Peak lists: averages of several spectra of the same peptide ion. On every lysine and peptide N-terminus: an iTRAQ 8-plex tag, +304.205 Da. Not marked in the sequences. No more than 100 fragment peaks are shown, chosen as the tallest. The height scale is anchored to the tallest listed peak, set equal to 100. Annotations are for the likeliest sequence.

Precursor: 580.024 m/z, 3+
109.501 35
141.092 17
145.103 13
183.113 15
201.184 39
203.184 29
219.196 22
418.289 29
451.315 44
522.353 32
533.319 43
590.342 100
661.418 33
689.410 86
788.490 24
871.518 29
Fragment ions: 451.315 y1 +K, 522.353 y2 +A, 533.319 b2 +LD, 590.342 b3 +G, 689.410 b4 +V, 871.518 b6-18, 661.418 a4
Best match: LDGVVTLVDAK (prob. 99%)
Monoisotopic mass: 1737.0498 Da; Explained intensity: 62%; Backbone bonds with an ion: 5 of 10; Residues whose order the peaks leave open: L1-D2, V5-D9

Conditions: The biological material was derived from Arabidopsis thaliana. Fragmentation by HCD.